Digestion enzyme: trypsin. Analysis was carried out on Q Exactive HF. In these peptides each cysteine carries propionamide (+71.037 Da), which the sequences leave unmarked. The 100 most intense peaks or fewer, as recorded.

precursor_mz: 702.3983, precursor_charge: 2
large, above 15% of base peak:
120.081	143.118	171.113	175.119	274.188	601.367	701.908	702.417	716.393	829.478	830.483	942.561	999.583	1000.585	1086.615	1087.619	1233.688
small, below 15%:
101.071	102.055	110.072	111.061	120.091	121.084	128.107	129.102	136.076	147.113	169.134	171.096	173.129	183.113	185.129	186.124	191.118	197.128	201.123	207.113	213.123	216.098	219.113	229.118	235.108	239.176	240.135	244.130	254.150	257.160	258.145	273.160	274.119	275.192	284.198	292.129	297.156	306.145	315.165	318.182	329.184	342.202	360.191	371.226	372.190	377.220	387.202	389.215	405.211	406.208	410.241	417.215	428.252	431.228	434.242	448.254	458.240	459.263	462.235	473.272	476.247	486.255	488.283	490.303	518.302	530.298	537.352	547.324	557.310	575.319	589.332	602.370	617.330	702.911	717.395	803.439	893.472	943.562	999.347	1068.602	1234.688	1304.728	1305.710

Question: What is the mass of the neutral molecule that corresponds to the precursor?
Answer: From (m/z − 1.00728) × 2 we get 1402.782 Da.

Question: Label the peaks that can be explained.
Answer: 120.081 [Imm-F] | 274.188 [y2] | 829.478 [y7] | 716.393 [y6] | 1086.615 [y10] | 999.583 [y9] | 171.113 [b2] | 601.367 [y5] | 143.118 [a2] | 1087.619 [y10 M+1] | 175.119 [y1] | 942.561 [y8] | 830.483 [y7 M+1] | 1000.585 [y9 M+1] | 1233.688 [y11] | 488.283 [y4] | 235.108 [int. FS] | 389.215 [y3] | 377.220 [a4] | 717.395 [y6 M+1] | 318.182 [b3] | 258.145 [int. SGL] | 274.119 [int. FSG-H2O] | 292.129 [int. FSG] | 207.113 [int. FS-CO] | 405.211 [b4] | 1234.688 [y11 M+1] | 602.370 [y5 M+1] | 191.118 [int. AF-CO] | 943.562 [y8 M+1] | 201.123 [int. LD-CO] | 1304.728 [y12] | 306.145 [int. AFS] | 547.324 [a6] | 121.084 [Imm-F M+1] | 575.319 [b6] | 219.113 [int. AF] | 275.192 [y2 M+1] | 434.242 [a5] | 371.226 [int. SGLL] | 1068.602 [y10-H2O] | 462.235 [b5] | 557.310 [b6-H2O] | 387.202 [b4-H2O] | 372.190 [y3-NH3] | 342.202 [int. LLD] | 284.198 [int. GLL] | 229.118 [int. LD] | 240.135 [int. SGL-H2O] | 257.160 [y2-NH3]

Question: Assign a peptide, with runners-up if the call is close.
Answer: VAFSGLLDIVDVR
Estimated probability: 99%

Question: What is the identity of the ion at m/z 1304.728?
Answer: m/z 1304.728: y12, the last 12 residues (AFSGLLDIVDVR), charge 1+.